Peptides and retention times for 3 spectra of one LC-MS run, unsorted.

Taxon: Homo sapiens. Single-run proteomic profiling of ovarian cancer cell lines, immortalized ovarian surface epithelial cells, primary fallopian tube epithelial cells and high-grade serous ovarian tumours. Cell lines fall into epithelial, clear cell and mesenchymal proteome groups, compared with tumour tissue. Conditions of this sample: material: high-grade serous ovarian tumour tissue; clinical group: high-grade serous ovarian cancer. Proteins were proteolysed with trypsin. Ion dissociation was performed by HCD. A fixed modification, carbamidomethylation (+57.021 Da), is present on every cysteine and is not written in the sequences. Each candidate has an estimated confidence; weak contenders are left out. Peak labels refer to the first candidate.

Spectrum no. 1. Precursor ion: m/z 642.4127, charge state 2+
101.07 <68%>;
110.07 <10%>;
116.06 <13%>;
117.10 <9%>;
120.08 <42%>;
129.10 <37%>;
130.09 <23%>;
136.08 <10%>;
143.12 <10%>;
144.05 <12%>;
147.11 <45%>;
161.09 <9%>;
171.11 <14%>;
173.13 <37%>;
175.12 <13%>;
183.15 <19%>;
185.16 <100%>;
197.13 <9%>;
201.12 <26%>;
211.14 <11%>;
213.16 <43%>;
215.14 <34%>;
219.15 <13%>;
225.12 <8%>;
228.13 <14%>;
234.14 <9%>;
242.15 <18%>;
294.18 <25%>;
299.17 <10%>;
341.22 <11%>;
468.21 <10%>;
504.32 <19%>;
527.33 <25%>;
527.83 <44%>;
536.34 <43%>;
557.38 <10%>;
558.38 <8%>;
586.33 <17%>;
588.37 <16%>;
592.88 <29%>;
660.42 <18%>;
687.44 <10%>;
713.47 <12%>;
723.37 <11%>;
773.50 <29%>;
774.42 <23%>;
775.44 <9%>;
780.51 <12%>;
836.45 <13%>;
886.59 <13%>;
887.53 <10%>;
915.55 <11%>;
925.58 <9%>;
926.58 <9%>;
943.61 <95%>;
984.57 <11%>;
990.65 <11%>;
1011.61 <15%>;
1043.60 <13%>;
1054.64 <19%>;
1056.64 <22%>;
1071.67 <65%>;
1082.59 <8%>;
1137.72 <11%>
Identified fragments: y1 +K = 147.11, y2 +F = 294.18, y4 +PL = 504.32, y5 +R = 660.42, y6 +L = 773.50, y7 +L = 886.59, y8 +G = 943.61, y9 +Q = 1071.67, y9++ = 536.34, y10++ +L = 592.88, b2 +VL = 213.16, b3 +Q = 341.22, b7 = 780.51, b9 +PL = 990.65, b10 +F = 1137.72, y1-H2O = 129.10, y1-NH3 = 130.09, y8-NH3 = 926.58, y9-NH3 = 1054.64, y9-NH3++ = 527.83, a2 = 185.16, internal-GL-CO = 143.12, internal-GL = 171.11, internal-PL-CO = 183.15, internal-PL = 211.14, internal-LQ = 242.15, internal-LQG = 299.17, imm. Q = 101.07, imm. F = 120.08
Candidates, best first:
* VLQGLLRPLFK [firm, 99%]
Elution time: 189.0 minutes

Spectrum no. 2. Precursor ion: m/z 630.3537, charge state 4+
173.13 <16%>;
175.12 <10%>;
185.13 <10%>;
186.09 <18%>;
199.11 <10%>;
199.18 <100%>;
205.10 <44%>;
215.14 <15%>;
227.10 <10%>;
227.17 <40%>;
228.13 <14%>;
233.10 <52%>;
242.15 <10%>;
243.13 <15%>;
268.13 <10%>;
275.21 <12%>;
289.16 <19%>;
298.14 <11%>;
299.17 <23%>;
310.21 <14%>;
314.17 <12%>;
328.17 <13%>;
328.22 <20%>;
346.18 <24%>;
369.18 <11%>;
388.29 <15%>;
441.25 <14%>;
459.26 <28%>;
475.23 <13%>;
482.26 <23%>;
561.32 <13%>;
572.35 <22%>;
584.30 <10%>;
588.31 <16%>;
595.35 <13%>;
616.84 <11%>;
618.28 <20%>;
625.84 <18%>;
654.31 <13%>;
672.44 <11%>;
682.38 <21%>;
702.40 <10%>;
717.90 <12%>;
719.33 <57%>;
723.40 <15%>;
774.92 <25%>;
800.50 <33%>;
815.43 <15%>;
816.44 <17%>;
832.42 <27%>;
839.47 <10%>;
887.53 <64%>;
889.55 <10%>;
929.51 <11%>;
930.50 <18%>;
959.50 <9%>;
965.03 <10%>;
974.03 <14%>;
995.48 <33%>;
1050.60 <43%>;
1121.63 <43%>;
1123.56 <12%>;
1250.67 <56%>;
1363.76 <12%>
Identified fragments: y2 +KK = 275.21, y3 +L = 388.29, y6 +NGI = 672.44, y8 +GA = 800.50, y9 +S = 887.53, y10 +Y = 1050.60, y11 +A = 1121.63, y11++ = 561.32, y12 +E = 1250.67, y12++ = 625.84, y13 +I = 1363.76, y13++ = 682.38, y14++ +A = 717.90, y15++ +N = 774.92, y19++ = 974.03, b2 +II = 227.17, b3 +T = 328.22, b4 +M = 459.26, b5 +L = 572.35, y12-H2O++ = 616.84, y19-H2O++ = 965.03, b3-H2O = 310.21, b4-H2O = 441.25, b8-H2O = 839.47, a2 = 199.18, internal-AI = 185.13, internal-NA = 186.09, internal-PT = 199.11, internal-TM-CO = 205.10, internal-IT = 215.14, internal-IN = 228.13, internal-TM = 233.10, internal-IE = 243.13, internal-INA = 299.17, internal-AIE = 314.17, internal-ITM-H2O = 328.17, internal-ITM = 346.18, internal-PTSINA = 584.30
Candidates, best first:
* IITMLPTSINAIEAYSGANGILKK [firm, 99%]
Elution time: 225.4 minutes

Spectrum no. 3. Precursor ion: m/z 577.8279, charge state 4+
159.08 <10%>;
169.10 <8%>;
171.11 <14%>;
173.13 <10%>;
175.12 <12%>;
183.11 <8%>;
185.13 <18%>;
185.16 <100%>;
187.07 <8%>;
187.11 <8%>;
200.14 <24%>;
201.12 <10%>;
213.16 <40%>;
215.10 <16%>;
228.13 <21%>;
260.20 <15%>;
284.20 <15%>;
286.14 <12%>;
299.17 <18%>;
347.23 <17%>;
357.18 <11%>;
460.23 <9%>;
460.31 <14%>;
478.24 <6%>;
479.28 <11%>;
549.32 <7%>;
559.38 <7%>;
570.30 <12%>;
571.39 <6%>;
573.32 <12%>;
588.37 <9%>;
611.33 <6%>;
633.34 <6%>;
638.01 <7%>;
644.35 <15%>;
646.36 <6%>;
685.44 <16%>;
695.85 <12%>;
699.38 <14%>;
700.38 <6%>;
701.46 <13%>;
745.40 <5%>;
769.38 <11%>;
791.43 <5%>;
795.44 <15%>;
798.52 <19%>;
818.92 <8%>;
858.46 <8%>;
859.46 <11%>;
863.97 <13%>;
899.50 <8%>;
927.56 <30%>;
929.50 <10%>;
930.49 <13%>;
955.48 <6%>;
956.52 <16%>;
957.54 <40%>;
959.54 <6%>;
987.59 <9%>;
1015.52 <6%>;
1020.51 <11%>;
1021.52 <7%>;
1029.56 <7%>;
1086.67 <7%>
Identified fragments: y2 +IK = 260.20, y3 +S = 347.23, y4 +I = 460.31, y5 +V = 559.38, y9 = 957.54, y9++ = 479.28, y14++ = 795.44, y15++ +H = 863.97, y16++ +A = 899.50, y17++ +N = 956.52, y17+++ = 638.01, y19+++ +AL = 699.38, b2 +IV = 213.16, b3 +A = 284.20, a2 = 185.16, internal-VA = 171.11, internal-IS-CO = 173.13, internal-IS-H2O = 183.11, internal-AL = 185.13, internal-LN-CO = 200.14, internal-IS = 201.12, internal-LN = 228.13, internal-ALN = 299.17
Candidates, best first:
* IVALNAHTFLRN(deam)GGHFVISIK [firm, 99%]
Elution time: 191.2 minutes